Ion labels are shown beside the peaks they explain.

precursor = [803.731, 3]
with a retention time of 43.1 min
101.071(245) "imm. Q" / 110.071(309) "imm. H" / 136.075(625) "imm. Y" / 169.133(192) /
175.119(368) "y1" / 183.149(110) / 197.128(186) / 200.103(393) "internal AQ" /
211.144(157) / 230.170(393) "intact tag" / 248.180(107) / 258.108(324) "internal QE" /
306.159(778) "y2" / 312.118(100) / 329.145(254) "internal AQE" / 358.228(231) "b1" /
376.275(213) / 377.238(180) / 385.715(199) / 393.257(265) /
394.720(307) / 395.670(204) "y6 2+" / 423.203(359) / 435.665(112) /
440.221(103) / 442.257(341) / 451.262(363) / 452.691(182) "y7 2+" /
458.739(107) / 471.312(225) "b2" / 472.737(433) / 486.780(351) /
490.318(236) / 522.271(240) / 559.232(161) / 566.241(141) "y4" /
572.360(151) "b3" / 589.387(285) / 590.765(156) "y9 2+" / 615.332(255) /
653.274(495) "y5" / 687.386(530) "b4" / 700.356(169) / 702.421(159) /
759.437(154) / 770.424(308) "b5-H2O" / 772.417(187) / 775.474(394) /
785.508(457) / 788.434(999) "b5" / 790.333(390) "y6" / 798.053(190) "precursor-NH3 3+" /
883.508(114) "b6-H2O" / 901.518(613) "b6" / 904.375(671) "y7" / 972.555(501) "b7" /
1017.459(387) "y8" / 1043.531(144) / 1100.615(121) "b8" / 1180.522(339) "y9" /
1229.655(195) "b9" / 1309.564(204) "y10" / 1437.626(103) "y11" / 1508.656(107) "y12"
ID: [TMT6plex]-QITDTIAQEYINHSMEMR
Probability correct: 0.99
PTMs: a TMT 6/10/11-plex tag on the N-terminus
Chemical formula: C99[13C]4H166N27[15N]O34S2
Calculated mass: 2408.1667 Da
Intensity explained: 62%
Cleavages seen: 16 of 17
Species: Oceanidesulfovibrio marinus
Precursor neutral mass: 2408.171 Da
Order taken from the database: M15-E16

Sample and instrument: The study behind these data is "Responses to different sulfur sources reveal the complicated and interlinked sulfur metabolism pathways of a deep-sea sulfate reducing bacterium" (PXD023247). In terms of species, the sample is from Oceanidesulfovibrio marinus. Recorded for this sample: run type: fraction series; strain: CS1; material: cells. The protease here was trypsin. Recorded with HCD fragmentation (instrument: Q Exactive Plus).